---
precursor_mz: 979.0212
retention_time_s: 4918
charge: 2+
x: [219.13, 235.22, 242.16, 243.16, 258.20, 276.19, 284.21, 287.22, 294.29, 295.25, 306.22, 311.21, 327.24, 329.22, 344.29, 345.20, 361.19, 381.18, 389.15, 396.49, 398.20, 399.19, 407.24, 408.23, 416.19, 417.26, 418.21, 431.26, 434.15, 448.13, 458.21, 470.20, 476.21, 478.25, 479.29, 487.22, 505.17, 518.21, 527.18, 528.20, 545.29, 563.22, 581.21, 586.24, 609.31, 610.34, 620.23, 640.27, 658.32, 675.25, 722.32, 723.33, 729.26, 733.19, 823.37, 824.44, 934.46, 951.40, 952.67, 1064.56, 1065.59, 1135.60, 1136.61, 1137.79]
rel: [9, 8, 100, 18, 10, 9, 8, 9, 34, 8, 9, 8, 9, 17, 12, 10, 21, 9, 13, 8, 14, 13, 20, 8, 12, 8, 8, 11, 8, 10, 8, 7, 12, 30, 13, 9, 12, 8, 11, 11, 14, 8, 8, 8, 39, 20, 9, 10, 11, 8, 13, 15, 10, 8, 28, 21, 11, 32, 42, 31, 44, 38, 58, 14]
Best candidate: GLAFSSGMAAIQTIMALFK, secure
Formula: C89H145N21O24S2
Mass error: +3.4 ppm
Explained intensity: 49%
Bonds covered: 14 of 18
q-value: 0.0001
Protein match: Cystathionine gamma-synthase/O-acetylhomoserine (thiol)-lyase (metI, O31631)
Residues: 70-88
Observed mass: 1956.028 Da
Fragment matches: b3 = 242.16; y2-H2O = 276.19; y2 = 294.29; a4 = 361.19; b4 = 389.15; y3 = 407.24; a5 = 448.13; b5-H2O = 458.21; b5 = 476.21; y4 = 478.25; b6-H2O = 545.29; b6 = 563.22; y5 = 609.31; y5 isotope = 610.34; b7 = 620.23; y6 = 722.32; a8 = 723.33; b8-H2O = 733.19; y7 = 823.37; y8-NH3 = 934.46; y8 = 951.40; y9 = 1064.56; y10 = 1135.60

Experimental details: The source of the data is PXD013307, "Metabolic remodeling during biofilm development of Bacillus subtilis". The biological source of the sample is Bacillus subtilis subsp. subtilis NCIB 3610 = ATCC 6051 = DSM 10. Sample details: strain: NCIB 3610; material: pellicle biofilm cells; time: 28 h. Proteins were cut into peptides with trypsin. Spectra were acquired by HCD fragmentation. The fragment scans are low resolution (about ±0.5 m/z).